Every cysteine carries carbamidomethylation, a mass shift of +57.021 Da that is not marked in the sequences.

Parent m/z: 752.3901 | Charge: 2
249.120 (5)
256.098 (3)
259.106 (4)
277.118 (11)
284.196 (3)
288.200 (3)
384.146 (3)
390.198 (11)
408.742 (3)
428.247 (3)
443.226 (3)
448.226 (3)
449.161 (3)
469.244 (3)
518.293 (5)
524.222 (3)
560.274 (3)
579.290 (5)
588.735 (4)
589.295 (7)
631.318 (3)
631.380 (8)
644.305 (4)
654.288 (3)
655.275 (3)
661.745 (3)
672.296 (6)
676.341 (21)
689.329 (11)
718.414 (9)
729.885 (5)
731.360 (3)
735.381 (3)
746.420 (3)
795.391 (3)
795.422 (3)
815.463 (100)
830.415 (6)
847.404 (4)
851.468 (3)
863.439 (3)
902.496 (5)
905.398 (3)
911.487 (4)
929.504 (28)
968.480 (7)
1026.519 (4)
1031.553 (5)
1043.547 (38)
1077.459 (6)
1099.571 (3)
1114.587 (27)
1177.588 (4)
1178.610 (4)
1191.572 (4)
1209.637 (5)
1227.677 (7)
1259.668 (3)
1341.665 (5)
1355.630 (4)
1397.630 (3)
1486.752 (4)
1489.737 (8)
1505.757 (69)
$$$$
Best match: EFLANNPSLTEIR, almost certain, 99%
PTMs: none | Calculated monoisotopic mass: 1502.7729 Da | Explained intensity: 55% | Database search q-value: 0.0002 | Protein match: Dynein axonemal heavy chain 8 (Dnah8, Q91XQ0) | Position in protein: 1265-1277 | Protein's organism: Mus musculus | Order not fixed by the main ion series: E1-F2, T10-E11, I12-R13
Assigned peaks: 288.20 = y2 | 518.29 = y4 | 631.38 = y5 | 718.41 = y6 | 815.46 = y7 | 929.50 = y8 | 1043.55 = y9 | 1114.59 = y10 | 1227.68 = y11 | 277.12 = b2 | 390.20 = b3 | 689.33 = b6 | 911.49 = y8-18 | 1026.52 = y9-17 | 1209.64 = y11-18 | 259.11 = b2-18 | 443.23 = b4-18 | 672.30 = b6-17 | 968.48 = b9-18 | 249.12 = a2

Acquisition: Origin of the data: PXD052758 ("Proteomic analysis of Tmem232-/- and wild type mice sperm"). Source species: Mus musculus. For digestion, trypsin was used. The instrument used was timsTOF Pro. These are deconvoluted peaks, so an ion of higher charge, the precursor included, can appear at its 1+ m/z.